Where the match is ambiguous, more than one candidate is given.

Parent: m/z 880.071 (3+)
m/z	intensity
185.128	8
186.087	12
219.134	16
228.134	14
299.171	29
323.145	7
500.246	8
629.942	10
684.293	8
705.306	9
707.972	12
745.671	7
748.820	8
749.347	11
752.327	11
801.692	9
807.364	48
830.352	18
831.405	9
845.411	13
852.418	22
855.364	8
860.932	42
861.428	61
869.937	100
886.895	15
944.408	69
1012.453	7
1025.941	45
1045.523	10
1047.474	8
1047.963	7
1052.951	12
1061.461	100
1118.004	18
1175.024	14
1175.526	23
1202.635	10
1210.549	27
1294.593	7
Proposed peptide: ANHGLSGDARDEAN[+0.9840]SYLDYAINALS (0.90)
Molecular formula: C111H168N32O43
Theoretical neutral mass: 2637.1943 Da
Explained intensity: 52%
Cleavages seen: 13 of 24
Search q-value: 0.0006
Organism: Synechocystis sp.
Ions assigned:
185.128	8	internal AI
186.087	12	b(2)
219.134	16	y(2)
228.134	14	internal IN
299.171	29	internal AIN
323.145	7	b(3)
500.246	8	unknown
629.942	10	unknown
684.293	8	unknown
705.306	9	b(14)^2
707.972	12	unknown
745.671	7	unknown
748.820	8	b(15)^2
749.347	11	unknown
752.327	11	b(8)
801.692	9	unknown
807.364	48	unknown
830.352	18	b(16)^2
831.405	9	unknown
845.411	13	unknown
852.418	22	unknown
855.364	8	unknown
860.932	42	unknown
861.428	61	unknown
869.937	100	unknown
886.895	15	b(17)^2
944.408	69	b(18)^2
1012.453	7	unknown
1025.941	45	b(19)^2
1045.523	10	unknown
1047.474	8	unknown
1047.963	7	unknown
1052.951	12	b(20)-17^2
1061.461	100	b(20)^2
1118.004	18	b(21)^2
1175.024	14	b(22)^2
1175.526	23	b(22)^2 13C
1202.635	10	unknown
1210.549	27	b(23)^2
1294.593	7	unknown

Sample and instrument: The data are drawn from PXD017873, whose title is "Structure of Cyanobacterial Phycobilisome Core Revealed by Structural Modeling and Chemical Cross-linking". The sample was prepared from Synechocystis sp. PCC 6803 substr. GT-S. Recorded for this sample: treatment: BS3 chemical cross-linking. The protein sample was treated with trypsin for digestion. MS instrument: Q Exactive HF.